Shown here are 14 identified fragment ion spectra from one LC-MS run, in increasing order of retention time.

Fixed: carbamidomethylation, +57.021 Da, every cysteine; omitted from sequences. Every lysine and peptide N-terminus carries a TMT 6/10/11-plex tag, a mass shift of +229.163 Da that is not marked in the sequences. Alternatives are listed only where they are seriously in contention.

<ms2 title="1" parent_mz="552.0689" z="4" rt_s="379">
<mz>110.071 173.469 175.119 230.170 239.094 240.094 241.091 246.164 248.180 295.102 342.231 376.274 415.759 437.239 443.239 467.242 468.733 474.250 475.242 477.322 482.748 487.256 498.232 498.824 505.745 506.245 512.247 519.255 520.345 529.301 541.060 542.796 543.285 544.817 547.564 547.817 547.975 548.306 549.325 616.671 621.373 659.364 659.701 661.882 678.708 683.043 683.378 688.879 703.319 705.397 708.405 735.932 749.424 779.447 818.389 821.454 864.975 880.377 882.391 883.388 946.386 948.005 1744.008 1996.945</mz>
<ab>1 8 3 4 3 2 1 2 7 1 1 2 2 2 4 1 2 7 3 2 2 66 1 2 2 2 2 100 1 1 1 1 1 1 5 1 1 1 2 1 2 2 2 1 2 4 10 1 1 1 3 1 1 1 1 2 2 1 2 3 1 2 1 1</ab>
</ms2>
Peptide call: NKEQRPQSASGSTK
Confidence in the match: fairly confident, 90%
Elemental formula: C84[13C]12H164N25[15N]3O30
Precursor mass error: -0.8 ppm
Stretches of unproven order: N1-E3, Q4-S8
Peak assignments: 376.274: y1, 477.322: y2, 621.373: y4, 708.405: y5, 779.447: y6, 415.759: b3 2+, 749.424: b9 2+, 821.454: b11 2+, 547.975: b11 3+, 864.975: b12 2+, 342.231: b2-H2O 2+, 549.325: b5-NH3 2+, 661.882: b7-NH3 2+, 705.397: b8-NH3 2+, 547.564: precursor-H2O 4+, 547.817: precursor-NH3 4+, 230.170: whole tag, 548.306: b11 3+ 13C

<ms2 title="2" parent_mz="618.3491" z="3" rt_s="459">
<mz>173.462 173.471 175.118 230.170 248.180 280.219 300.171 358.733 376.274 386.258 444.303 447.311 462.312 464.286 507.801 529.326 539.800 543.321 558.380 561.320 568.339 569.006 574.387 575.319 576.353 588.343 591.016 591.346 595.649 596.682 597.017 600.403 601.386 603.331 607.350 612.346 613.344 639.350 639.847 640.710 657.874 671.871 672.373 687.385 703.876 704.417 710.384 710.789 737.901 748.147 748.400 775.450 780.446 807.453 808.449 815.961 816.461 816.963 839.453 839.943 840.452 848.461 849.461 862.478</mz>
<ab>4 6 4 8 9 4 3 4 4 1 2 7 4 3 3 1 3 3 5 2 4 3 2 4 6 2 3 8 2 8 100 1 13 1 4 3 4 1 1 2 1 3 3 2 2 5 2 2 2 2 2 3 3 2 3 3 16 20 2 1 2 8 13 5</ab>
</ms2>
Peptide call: KM[Oxidation]EQSAQEAK
Confidence in the match: fairly confident, 90%
Elemental formula: C70[13C]12H140N17[15N]3O25S
Precursor mass error: -4.2 ppm
Stretches of unproven order: K1-Q4
Peak assignments: 376.274: y1, 447.311: y2, 576.353: y3, 704.417: y4, 775.450: y5, 862.478: y6, 539.800: b5 2+, 575.319: b6 2+, 639.350: b7 2+, 703.876: b8 2+, 687.385: y4-NH3, 358.733: b2-H2O 2+, 597.017: precursor-CH4SO 3+, 612.346: precursor-H2O 3+, 230.170: whole tag, 639.847: b7 2+ 13C

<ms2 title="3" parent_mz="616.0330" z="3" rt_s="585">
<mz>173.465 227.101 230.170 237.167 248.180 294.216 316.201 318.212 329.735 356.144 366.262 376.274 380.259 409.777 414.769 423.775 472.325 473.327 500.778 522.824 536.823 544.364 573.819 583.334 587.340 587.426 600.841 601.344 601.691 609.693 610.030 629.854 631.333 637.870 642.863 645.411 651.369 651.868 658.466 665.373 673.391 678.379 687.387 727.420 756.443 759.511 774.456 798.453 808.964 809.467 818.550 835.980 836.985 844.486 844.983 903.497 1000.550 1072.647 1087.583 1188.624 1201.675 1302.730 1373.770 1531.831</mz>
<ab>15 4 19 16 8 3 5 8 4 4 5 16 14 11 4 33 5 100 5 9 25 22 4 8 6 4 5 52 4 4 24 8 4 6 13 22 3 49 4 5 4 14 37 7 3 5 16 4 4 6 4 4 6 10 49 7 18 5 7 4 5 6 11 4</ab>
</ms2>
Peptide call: KATSPEETAPK
Confidence in the match: confident, 99%
Elemental formula: C73[13C]12H143N16[15N]3O25
Precursor mass error: -2.4 ppm
Stretches of unproven order: none
Peak assignments: 376.274: y1, 473.327: y2, 237.167: y2 2+, 544.364: y3, 645.411: y4, 774.456: y5, 903.497: y6, 1000.550: y7, 500.778: y7 2+, 1087.583: y8, 1188.624: y9, 587.426: b1, 294.216: b1 2+, 658.466: b2, 329.735: b2 2+, 759.511: b3, 380.259: b3 2+, 423.775: b4 2+, 1072.647: b6, 536.823: b6 2+, 1201.675: b7, 601.344: b7 2+, 1302.730: b8, 651.868: b8 2+, 1373.770: b9, 687.387: b9 2+, 756.443: y5-H2O, 414.769: b4-H2O 2+, 642.863: b8-H2O 2+, 678.379: b9-H2O 2+, 610.030: precursor-H2O 3+, 227.101: internal-PE, 356.144: internal-PEE, 230.170: whole tag

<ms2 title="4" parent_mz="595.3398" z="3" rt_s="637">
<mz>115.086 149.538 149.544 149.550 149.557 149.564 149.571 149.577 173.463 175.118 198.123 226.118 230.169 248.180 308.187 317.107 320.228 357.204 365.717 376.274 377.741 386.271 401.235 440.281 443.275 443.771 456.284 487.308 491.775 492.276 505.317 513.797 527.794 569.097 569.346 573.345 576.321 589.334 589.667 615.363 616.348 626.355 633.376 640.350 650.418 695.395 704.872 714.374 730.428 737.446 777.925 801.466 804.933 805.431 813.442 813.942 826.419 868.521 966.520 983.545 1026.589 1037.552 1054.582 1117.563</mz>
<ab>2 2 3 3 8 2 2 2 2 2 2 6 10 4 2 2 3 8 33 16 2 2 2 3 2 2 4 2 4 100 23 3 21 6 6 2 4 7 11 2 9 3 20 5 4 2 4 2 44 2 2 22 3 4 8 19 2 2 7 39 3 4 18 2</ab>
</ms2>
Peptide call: RAPLSGGDAPQEK
Confidence in the match: confident, 99%
Elemental formula: C71[13C]8H132N20[15N]2O24
Precursor mass error: -1.0 ppm
Stretches of unproven order: A2-L4
Peak assignments: 376.274: y1, 505.317: y2, 633.376: y3, 730.428: y4, 365.717: y4 2+, 801.466: y5, 401.235: y5 2+, 1117.563: y9, 386.271: b1, 377.741: b5 2+, 868.521: b7, 983.545: b8, 492.276: b8 2+, 1054.582: b9, 527.794: b9 2+, 576.321: b10 2+, 640.350: b11 2+, 704.872: b12 2+, 487.308: y2-H2O, 615.363: y3-H2O, 616.348: y3-NH3, 308.187: y3-H2O 2+, 357.204: y4-NH3 2+, 440.281: b2-NH3, 650.418: b4-NH3, 737.446: b5-NH3, 966.520: b8-NH3, 1037.552: b9-NH3, 1026.589: a9, 589.334: precursor-H2O 3+, 589.667: precursor-NH3 3+, 198.123: internal-PQ-CO, 226.118: internal-PQ, 317.107: internal-SGGD, 230.169: whole tag

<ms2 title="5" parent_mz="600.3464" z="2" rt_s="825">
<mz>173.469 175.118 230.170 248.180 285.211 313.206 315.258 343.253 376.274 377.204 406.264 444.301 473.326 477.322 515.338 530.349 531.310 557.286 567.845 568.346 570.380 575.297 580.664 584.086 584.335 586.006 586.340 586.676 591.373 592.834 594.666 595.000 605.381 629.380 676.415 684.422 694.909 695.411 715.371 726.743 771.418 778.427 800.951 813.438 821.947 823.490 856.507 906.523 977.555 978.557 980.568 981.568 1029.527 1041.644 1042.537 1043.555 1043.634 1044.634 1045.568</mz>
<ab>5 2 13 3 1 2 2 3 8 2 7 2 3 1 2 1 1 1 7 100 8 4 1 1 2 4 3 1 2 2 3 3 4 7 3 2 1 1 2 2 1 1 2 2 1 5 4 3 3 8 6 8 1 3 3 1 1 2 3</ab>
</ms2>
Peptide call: M[Oxidation]FAGATK
Confidence in the match: fairly confident, 90%
Elemental formula: C48[13C]8H92N10[15N]2O14S
Precursor mass error: -0.3 ppm
Stretches of unproven order: G4-A5
Peak assignments: 376.274: y1, 477.322: y2, 605.381: y4, 676.415: y5, 823.490: y6, 377.204: b1, 530.349: y3-H2O, 531.310: b3-CH4SO, 568.346: precursor-CH4SO 2+, 230.170: whole tag

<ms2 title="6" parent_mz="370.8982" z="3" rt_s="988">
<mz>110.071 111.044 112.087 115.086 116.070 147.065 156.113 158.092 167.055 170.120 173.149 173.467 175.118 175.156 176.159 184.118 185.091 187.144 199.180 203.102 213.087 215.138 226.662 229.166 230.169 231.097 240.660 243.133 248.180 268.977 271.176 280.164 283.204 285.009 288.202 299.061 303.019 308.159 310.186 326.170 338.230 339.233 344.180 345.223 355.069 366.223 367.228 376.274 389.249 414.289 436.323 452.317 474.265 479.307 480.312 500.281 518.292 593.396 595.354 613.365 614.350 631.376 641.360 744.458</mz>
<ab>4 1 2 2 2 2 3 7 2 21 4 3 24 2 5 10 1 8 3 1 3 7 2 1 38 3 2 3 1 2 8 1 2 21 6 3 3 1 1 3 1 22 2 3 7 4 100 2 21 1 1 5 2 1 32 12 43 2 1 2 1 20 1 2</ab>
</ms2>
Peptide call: HLLETLR
Confidence in the match: confident, 99%
Elemental formula: C47[13C]4H88N13[15N]O13
Precursor mass error: -2.9 ppm
Stretches of unproven order: none
Peak assignments: 175.118: y1, 288.202: y2, 389.249: y3, 518.292: y4, 631.376: y5, 744.458: y6, 367.228: b1, 184.118: b1 2+, 480.312: b2, 240.660: b2 2+, 593.396: b3, 158.092: y1-NH3, 271.176: y2-NH3, 500.281: y4-H2O, 613.365: y5-H2O, 614.350: y5-NH3, 339.233: a1, 452.317: a2, 187.144: internal-TL-CO, 203.102: internal-ET-CO, 213.087: internal-ET-H2O, 215.138: internal-TL, 231.097: internal-ET, 243.133: internal-LE, 326.170: internal-LET-H2O, 344.180: internal-LET, 110.071: H immonium, 112.087: R-NH3 immonium, 230.169: whole tag

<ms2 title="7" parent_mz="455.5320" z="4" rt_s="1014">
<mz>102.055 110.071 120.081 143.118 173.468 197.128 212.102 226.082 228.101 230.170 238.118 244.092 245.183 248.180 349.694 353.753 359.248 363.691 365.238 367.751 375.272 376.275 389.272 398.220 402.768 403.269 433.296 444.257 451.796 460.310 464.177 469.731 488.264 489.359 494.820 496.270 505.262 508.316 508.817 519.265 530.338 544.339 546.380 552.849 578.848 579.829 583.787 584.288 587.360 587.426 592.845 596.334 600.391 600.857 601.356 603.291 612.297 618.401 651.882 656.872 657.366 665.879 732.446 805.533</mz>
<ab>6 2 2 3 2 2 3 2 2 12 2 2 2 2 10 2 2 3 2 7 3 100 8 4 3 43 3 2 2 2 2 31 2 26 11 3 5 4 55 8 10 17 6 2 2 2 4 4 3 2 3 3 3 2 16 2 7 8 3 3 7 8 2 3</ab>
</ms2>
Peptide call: KFAPNANEIK
Confidence in the match: confident, 99%
Elemental formula: C75[13C]12H142N17[15N]3O21
Precursor mass error: +0.9 ppm
Stretches of unproven order: none
Peak assignments: 376.275: y1, 489.359: y2, 245.183: y2 2+, 618.401: y3, 732.446: y4, 587.426: b1, 367.751: b2 2+, 805.533: b3, 403.269: b3 2+, 451.796: b4 2+, 508.817: b5 2+, 544.339: b6 2+, 601.356: b7 2+, 665.879: b8 2+, 359.248: y1-NH3, 600.391: y3-H2O, 592.845: b7-NH3 2+, 656.872: b8-H2O 2+, 657.366: b8-NH3 2+, 212.102: internal-PN, 226.082: internal-NE-H2O, 244.092: internal-NE, 102.055: E immonium, 120.081: F immonium, 230.170: whole tag

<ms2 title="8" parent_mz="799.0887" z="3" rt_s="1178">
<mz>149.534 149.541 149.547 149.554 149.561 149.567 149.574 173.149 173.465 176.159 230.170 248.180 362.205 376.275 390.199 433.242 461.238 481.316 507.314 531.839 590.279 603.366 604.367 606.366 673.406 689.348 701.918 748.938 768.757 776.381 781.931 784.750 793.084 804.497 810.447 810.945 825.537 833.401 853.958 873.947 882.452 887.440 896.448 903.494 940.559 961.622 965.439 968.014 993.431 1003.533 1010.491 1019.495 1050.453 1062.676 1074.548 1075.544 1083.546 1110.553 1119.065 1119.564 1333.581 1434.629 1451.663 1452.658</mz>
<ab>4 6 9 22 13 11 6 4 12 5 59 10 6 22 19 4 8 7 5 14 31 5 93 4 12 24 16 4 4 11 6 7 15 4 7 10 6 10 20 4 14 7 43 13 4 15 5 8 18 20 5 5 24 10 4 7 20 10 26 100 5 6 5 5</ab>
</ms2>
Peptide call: CAEVSGCGPWTKPMK
Confidence in the match: confident, 99%
Elemental formula: C96[13C]12H174N23[15N]3O28S3
Precursor mass error: -1.0 ppm
Stretches of unproven order: P9-W10
Peak assignments: 376.275: y1, 507.314: y2, 604.367: y3, 961.622: y4, 481.316: y4 2+, 1062.676: y5, 531.839: y5 2+, 673.406: y7 2+, 701.918: y8 2+, 781.931: y9 2+, 810.447: y10 2+, 853.958: y11 2+, 903.494: y12 2+, 968.014: y13 2+, 1003.533: y14 2+, 390.199: b1, 461.238: b2, 590.279: b3, 689.348: b4, 776.381: b5, 833.401: b6, 993.431: b7, 1050.453: b8, 1333.581: b10, 1434.629: b11, 896.448: b12 2+, 1010.491: b14 2+, 887.440: b12-H2O 2+, 362.205: a1, 433.242: a2, 965.439: a7, 793.084: precursor-H2O 3+, 230.170: whole tag, 810.945: y10 2+ 13C

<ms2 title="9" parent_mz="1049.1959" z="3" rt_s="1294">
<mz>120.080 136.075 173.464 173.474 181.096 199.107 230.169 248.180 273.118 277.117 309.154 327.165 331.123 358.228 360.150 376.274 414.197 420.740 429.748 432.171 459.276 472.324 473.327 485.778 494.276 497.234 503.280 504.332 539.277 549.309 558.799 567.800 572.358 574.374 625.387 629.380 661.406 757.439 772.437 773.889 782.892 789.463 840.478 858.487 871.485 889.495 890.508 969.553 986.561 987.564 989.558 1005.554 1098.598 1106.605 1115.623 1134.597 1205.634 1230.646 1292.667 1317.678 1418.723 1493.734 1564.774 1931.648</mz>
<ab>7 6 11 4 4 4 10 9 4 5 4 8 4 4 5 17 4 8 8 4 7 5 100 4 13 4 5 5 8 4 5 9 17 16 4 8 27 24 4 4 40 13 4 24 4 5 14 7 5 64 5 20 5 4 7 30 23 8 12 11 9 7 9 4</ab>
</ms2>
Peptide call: GATIGQTFEASSNAYTSDQPTQSTPK
Confidence in the match: confident, 99%
Elemental formula: C129[13C]8H215N33[15N]2O49
Precursor mass error: +1.3 ppm
Stretches of unproven order: G1-A2, S12-N13
Peak assignments: 376.274: y1, 473.327: y2, 574.374: y3, 661.406: y4, 789.463: y5, 890.508: y6, 987.564: y7, 1115.623: y8, 1230.646: y9, 1317.678: y10, 1418.723: y11, 358.228: b2, 459.276: b3, 572.358: b4, 629.380: b5, 757.439: b6, 858.487: b7, 1005.554: b8, 1134.597: b9, 1205.634: b10, 1292.667: b11, 1493.734: b13, 1564.774: b14, 772.437: y5-NH3, 969.553: y7-H2O, 1098.598: y8-NH3, 549.309: y8-H2O 2+, 782.892: y12-NH3 2+, 840.478: b7-H2O, 1106.605: a9, 181.096: internal-PT-H2O, 199.107: internal-PT, 273.118: internal-SNA, 277.117: internal-FE, 309.154: internal-QPT-H2O, 327.165: internal-QPT, 331.123: internal-SDQ, 360.150: internal-ASSN, 414.197: internal-PTQS, 432.171: internal-TSDQ, 120.080: F immonium, 136.075: Y immonium, 230.169: whole tag

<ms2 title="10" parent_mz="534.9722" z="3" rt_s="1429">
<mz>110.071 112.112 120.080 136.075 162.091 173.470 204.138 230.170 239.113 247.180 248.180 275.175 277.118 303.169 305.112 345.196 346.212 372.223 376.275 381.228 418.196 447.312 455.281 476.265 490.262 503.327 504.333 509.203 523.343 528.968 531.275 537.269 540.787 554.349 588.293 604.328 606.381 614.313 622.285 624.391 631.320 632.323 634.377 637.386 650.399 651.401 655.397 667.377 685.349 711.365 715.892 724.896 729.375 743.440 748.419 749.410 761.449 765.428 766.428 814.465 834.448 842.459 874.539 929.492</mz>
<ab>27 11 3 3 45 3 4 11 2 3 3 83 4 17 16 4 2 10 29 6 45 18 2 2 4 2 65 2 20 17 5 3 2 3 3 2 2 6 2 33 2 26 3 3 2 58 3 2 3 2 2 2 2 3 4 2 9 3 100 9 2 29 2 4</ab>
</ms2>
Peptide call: DWTPLHTFK
Confidence in the match: confident, 99%
Elemental formula: C71[13C]8H117N15[15N]2O18
Precursor mass error: -1.5 ppm
Stretches of unproven order: none
Peak assignments: 376.275: y1, 523.343: y2, 624.391: y3, 761.449: y4, 381.228: y4 2+, 874.539: y5, 345.196: b1, 531.275: b2, 632.323: b3, 729.375: b4, 842.459: b5, 490.262: b6 2+, 540.787: b7 2+, 606.381: y3-H2O, 743.440: y4-H2O, 372.223: y4-H2O 2+, 711.365: b4-H2O, 604.328: a3, 814.465: a5, 528.968: precursor-H2O 3+, 110.071: H immonium, 120.080: F immonium, 230.170: whole tag

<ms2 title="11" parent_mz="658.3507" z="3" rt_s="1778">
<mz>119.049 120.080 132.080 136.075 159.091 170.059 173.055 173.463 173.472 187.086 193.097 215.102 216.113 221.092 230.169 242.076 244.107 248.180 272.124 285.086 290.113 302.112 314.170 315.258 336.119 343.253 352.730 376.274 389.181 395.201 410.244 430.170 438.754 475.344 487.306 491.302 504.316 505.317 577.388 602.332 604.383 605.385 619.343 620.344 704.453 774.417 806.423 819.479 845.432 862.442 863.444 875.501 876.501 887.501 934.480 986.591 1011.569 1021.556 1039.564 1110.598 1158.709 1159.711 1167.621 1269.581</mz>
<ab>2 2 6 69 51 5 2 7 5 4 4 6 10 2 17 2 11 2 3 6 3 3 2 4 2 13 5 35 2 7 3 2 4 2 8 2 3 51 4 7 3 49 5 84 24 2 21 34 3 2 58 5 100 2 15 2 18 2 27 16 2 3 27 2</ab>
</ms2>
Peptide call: IYVVDGYAGWDEK
Confidence in the match: confident, 99%
Elemental formula: C87[13C]8H139N17[15N]2O26
Precursor mass error: -2.3 ppm
Stretches of unproven order: Y2-V3
Peak assignments: 376.274: y1, 505.317: y2, 620.344: y3, 806.423: y4, 863.444: y5, 934.480: y6, 1269.581: y9, 343.253: b1, 605.385: b3, 704.453: b4, 819.479: b5, 876.501: b6, 1039.564: b7, 1110.598: b8, 1167.621: b9, 487.306: y2-H2O, 602.332: y3-H2O, 395.201: y4-NH3 2+, 845.432: y5-H2O, 1021.556: b7-H2O, 315.258: a1, 577.388: a3, 1011.569: a7, 173.055: internal-DG, 193.097: internal-GY-CO, 215.102: internal-VD, 216.113: internal-GW-CO, 221.092: internal-GY, 244.107: internal-GW, 272.124: internal-VDG, 302.112: internal-WD, 314.170: internal-VVD, 336.119: internal-DGY, 430.170: internal-AGWD, 136.075: Y immonium, 159.091: W immonium, 230.169: whole tag

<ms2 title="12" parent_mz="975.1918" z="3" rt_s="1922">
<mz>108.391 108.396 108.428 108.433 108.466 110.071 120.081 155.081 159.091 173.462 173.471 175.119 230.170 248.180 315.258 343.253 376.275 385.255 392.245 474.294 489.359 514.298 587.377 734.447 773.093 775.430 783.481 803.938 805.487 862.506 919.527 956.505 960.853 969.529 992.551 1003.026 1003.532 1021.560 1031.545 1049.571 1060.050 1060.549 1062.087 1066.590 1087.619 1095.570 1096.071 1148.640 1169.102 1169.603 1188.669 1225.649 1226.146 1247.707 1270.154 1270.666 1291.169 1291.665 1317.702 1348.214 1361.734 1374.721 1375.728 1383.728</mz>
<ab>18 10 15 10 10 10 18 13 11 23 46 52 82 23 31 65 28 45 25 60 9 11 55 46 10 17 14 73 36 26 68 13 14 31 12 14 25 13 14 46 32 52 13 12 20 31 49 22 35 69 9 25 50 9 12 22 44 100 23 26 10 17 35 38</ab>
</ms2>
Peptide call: IMLFAGGPATEGPGMVVGPELREPIR
Confidence in the match: confident, 99%
Elemental formula: C128[13C]4H216N33[15N]O36S2
Precursor mass error: -4.3 ppm
Stretches of unproven order: P8-A9, P13-V17, G18-E20, L21-R22, P24-I25
Peak assignments: 175.119: y1, 385.255: y3, 514.298: y4, 783.481: y6, 392.245: y6 2+, 1066.590: y9, 775.430: y14 2+, 803.938: y15 2+, 1003.026: y19 2+, 1031.545: y20 2+, 1060.050: y21 2+, 1095.570: y22 2+, 1169.102: y23 2+, 1225.649: y24 2+, 1291.169: y25 2+, 343.253: b1, 474.294: b2, 587.377: b3, 734.447: b4, 805.487: b5, 862.506: b6, 919.527: b7, 1087.619: b9, 1188.669: b10, 1317.702: b11, 1374.721: b12, 1270.154: b23 2+, 992.551: y8-NH3, 1049.571: y9-NH3, 1148.640: y10-NH3, 1247.707: y11-NH3, 315.258: a1, 969.529: precursor-NH3 3+, 155.081: internal-GP, 120.081: F immonium, 230.170: whole tag, 1003.532: y19 2+ 13C, 1060.549: y21 2+ 13C, 1096.071: y22 2+ 13C, 1169.603: y23 2+ 13C, 1226.146: y24 2+ 13C, 1270.666: b23 2+ 13C, 1291.665: y25 2+ 13C

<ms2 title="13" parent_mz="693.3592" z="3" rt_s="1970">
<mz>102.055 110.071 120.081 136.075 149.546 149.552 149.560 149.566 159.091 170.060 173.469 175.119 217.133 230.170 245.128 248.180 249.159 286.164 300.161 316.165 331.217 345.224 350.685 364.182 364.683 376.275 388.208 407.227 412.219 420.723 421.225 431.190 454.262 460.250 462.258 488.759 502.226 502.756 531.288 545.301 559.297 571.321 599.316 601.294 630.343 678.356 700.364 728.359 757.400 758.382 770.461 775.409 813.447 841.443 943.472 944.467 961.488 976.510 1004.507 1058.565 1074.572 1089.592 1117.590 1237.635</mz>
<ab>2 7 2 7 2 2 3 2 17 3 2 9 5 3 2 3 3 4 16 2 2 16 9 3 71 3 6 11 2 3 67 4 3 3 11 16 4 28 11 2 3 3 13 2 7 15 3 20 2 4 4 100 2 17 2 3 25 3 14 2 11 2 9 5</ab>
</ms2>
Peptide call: TMHELYLWPFADAVR
Confidence in the match: confident, 99%
Elemental formula: C95[13C]4H145N22[15N]O24S
Precursor mass error: -4.8 ppm
Stretches of unproven order: A13-V14
Peak assignments: 175.119: y1, 345.224: y3, 460.250: y4, 531.288: y5, 678.356: y6, 775.409: y7, 388.208: y7 2+, 961.488: y8, 1074.572: y9, 1237.635: y10, 331.217: b1, 462.258: b2, 599.316: b3, 300.161: b3 2+, 728.359: b4, 364.683: b4 2+, 841.443: b5, 421.225: b5 2+, 1004.507: b6, 502.756: b6 2+, 1117.590: b7, 559.297: b7 2+, 757.400: y7-H2O, 758.382: y7-NH3, 943.472: y8-H2O, 944.467: y8-NH3, 412.219: b5-H2O 2+, 571.321: a3, 700.364: a4, 813.447: a5, 976.510: a6, 1089.592: a7, 217.133: internal-PF-CO, 245.128: internal-PF, 316.165: internal-PFA, 431.190: internal-PFAD, 502.226: internal-PFADA, 601.294: internal-PFADAV, 102.055: E immonium, 110.071: H immonium, 120.081: F immonium, 136.075: Y immonium, 159.091: W immonium, 230.170: whole tag

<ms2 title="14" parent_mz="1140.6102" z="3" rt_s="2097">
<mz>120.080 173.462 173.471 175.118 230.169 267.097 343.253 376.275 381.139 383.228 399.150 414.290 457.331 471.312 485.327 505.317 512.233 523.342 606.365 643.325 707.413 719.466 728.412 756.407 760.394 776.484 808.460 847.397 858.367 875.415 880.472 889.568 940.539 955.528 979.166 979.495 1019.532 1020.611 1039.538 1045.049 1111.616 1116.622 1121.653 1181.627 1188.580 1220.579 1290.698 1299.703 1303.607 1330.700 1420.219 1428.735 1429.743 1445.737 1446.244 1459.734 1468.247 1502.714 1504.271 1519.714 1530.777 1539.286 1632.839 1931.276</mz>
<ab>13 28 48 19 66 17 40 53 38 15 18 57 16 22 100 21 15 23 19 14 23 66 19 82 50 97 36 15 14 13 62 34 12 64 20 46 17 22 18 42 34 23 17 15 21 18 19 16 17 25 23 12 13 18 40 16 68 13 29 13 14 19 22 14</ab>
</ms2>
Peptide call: LAAPPFNYLDTLDKVDEAIDSNAELAR
Confidence in the match: fairly confident, 90%
Elemental formula: C147[13C]8H245N35[15N]2O49
Precursor mass error: +1.8 ppm
Stretches of unproven order: P4-N7, Y8-D10, T11-D13, K14-V15, E17-I19, S21-A26
Peak assignments: 175.118: y1, 760.394: y7, 875.415: y8, 1188.580: y11, 1303.607: y12, 880.472: y14 2+, 1045.049: y17 2+, 1468.247: y24 2+, 979.166: y24 3+, 1539.286: y26 2+, 343.253: b1, 414.290: b2, 485.327: b3, 940.539: b7, 1116.622: b16 2+, 1330.700: b20 2+, 1459.734: y24-NH3 2+, 1530.777: y26-NH3 2+, 457.331: a3, 120.080: F immonium, 230.169: whole tag, 979.495: y24 3+ 13C
Probably mixed in: DPSNIPWSETGAEYIVESTGVFTTTEK, charge 3, m/z 1139.57; its peaks: 376.275: y1, 505.317: y2, 606.365: y3, 643.325: b4, 707.413: y4, 756.407: b5, 808.460: y5, 955.528: y6, 1039.538: b7, 1111.616: y8, 1299.703: y10, 1428.735: y11

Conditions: Material from Thermochaetoides thermophila was analysed. The sample: strain: CGMCC 3.17990; material: mycelium; medium: CCM medium; time: 3 days growth; temperature: 30, 50 and 55 °C mixed in one TMT set; fraction: 17. The digesting enzyme was trypsin. MS2 spectra: HCD, acquired on Q Exactive Plus.